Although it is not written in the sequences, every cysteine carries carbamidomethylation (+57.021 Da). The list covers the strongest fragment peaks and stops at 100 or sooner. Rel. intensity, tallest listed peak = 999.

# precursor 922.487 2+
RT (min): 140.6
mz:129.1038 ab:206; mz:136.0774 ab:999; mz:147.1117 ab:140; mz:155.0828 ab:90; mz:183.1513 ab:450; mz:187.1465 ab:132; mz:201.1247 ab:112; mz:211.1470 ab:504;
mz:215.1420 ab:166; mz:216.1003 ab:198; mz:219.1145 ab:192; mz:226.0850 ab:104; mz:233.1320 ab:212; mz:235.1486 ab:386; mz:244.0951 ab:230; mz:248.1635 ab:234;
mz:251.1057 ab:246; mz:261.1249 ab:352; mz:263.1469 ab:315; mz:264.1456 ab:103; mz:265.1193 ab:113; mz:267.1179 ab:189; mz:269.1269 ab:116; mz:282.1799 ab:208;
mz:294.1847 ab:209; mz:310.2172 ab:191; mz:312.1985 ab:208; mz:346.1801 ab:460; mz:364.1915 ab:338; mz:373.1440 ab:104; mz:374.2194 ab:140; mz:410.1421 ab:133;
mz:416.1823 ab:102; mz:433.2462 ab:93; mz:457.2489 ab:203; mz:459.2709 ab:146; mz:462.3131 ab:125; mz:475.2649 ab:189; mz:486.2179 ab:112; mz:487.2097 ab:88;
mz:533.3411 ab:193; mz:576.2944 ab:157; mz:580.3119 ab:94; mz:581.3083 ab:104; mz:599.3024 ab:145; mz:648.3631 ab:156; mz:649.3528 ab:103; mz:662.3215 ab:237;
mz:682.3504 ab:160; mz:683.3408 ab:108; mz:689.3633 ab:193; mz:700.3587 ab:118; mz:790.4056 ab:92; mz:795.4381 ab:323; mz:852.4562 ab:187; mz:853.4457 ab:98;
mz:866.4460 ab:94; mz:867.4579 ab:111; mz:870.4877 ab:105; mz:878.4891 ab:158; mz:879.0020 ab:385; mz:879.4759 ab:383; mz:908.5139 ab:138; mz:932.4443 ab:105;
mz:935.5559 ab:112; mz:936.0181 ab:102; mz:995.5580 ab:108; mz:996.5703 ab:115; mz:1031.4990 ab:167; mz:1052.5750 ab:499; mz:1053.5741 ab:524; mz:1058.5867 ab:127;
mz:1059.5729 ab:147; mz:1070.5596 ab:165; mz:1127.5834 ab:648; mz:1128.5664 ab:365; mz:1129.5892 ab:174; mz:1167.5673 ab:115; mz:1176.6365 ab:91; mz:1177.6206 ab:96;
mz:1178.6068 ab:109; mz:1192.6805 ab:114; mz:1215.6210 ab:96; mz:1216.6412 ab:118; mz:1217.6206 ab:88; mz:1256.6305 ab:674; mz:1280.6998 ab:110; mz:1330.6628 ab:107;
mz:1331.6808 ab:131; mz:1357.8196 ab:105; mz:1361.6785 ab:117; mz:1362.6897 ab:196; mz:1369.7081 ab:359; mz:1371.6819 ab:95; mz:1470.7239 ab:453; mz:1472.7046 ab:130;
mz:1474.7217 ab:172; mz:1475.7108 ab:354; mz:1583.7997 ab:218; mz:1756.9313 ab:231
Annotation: 576.2944 y5; 689.3633 y6; 852.4562 y7; 1070.5596 y9; 1127.5834 y10; 1256.6305 y11; 1369.7081 y12; 1470.7239 y13; 1583.7997 y14; 261.1249 b2; 475.2649 b4; 457.2489 b4-H2O; 233.1320 a2; 216.1003 internal SGA; 136.0774 immonium Y
Peptide matches: {"YPLTIEGFAYLWSGAR": "very high, 99%"}
Calculated monoisotopic mass: 1842.9305 Da | Intensity explained: 26% | Bond coverage: 9 of 15 | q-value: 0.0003 | Protein match: Heterogeneous nuclear ribonucleoprotein U-like protein 1 (HNRNPUL1, Q9BUJ2) | Species: Homo sapiens | Measured neutral mass: 1842.959 Da | Peptide ends: one end was not made by the enzyme | Order not fixed by the main ion series: Y1-P2, F8-A9, W12-R16

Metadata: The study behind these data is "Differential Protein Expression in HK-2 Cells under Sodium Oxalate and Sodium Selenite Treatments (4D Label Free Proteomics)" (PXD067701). The specimen is from Homo sapiens. Sample conditions: strain: HK-2; material: cells; treatment: sodium oxalate. Proteins were cut into peptides with trypsin. These are HCD spectra acquired on Q Exactive.